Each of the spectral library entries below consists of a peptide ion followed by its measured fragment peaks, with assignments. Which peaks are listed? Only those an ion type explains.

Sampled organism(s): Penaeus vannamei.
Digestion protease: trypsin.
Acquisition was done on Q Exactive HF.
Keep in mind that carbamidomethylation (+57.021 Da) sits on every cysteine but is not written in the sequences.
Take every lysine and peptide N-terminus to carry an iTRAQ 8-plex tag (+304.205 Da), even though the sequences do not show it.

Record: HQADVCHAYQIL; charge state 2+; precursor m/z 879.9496
101.0714 (int. 81) "Q immonium"
110.0714 (int. 1000) "H immonium"
133.0432 (int. 59) "C(cam) immonium"
136.0757 (int. 205) "Y immonium"
363.1666 (int. 68) "int(AYQ)"
414.2740 (int. 103) "a1"
442.2651 (int. 251) "b1"
508.2479 (int. 173) "b6^2"
570.3263 (int. 109) "b2"
576.7761 (int. 775) "b7^2"
612.2948 (int. 768) "b8^2"
693.8265 (int. 279) "b9^2"
756.3879 (int. 246) "b4"
757.8558 (int. 271) "b10^2"
855.4598 (int. 193) "b5"
987.4959 (int. 61) "a6"
1015.4881 (int. 324) "b6"
1152.5442 (int. 72) "b7"
Est. probability: 99%

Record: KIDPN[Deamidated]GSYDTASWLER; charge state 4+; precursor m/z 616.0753
102.0549 (int. 78) "E immonium"
136.0753 (int. 861) "Y immonium"
159.0909 (int. 324) "W immonium"
175.1185 (int. 374) "y1"
189.0880 (int. 74) "int(DT-CO)"
217.0804 (int. 76) "int(DT)"
229.1196 (int. 90) "int(ID)"
274.1166 (int. 107) "int(SW)"
304.1604 (int. 117) "y2"
369.2554 (int. 223) "b1^2"
417.2438 (int. 299) "y3"
425.7979 (int. 209) "b2^2"
483.3109 (int. 1000) "b3^2"
589.3496 (int. 176) "b5^2"
603.3239 (int. 218) "y4"
635.2288 (int. 146) "int(PN[Deamidated]GSYD)"
652.3792 (int. 128) "b7-H2O^2"
661.3816 (int. 226) "b7^2"
690.3555 (int. 600) "y5"
761.3936 (int. 198) "y6"
800.4228 (int. 144) "b9^2"
862.4409 (int. 130) "y7"
959.4659 (int. 95) "y8-H2O"
965.6133 (int. 264) "b3"
977.4690 (int. 98) "y8"
Est. probability: 95%

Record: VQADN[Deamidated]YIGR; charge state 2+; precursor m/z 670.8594
112.0869 (int. 69) "R-NH3 immonium"
136.0753 (int. 97) "Y immonium"
158.0923 (int. 93) "y1-NH3"
175.1188 (int. 253) "y1"
215.1142 (int. 70) "y2-NH3"
232.1405 (int. 68) "y2"
246.1294 (int. 54) "y4-NH3^2"
305.2089 (int. 201) "intact tag"
345.2222 (int. 72) "y3"
376.2840 (int. 70) "a1"
404.2767 (int. 378) "b1"
508.2872 (int. 1000) "y4"
532.3364 (int. 131) "b2"
603.3764 (int. 54) "b3"
606.2940 (int. 62) "y5-NH3"
623.3146 (int. 365) "y5"
718.3957 (int. 98) "b4"
809.3724 (int. 49) "y7"
833.4349 (int. 140) "b5"
920.4147 (int. 109) "y8-NH3"
937.4304 (int. 159) "y8"
Est. probability: 99%

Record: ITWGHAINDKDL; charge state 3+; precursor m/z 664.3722
110.0715 (int. 1000) "H immonium"
159.0907 (int. 127) "W immonium"
305.2074 (int. 281) "intact tag"
418.2921 (int. 316) "b1"
450.2516 (int. 554) "b5^2"
485.7714 (int. 218) "b6^2"
519.3343 (int. 78) "b2"
679.4180 (int. 77) "y3"
762.4407 (int. 313) "b4"
778.4023 (int. 84) "y11-H2O^2"
891.4713 (int. 98) "y5-NH3"
908.4900 (int. 160) "y5"
1021.5568 (int. 117) "y6"
1092.6138 (int. 72) "y7"
Est. probability: 99%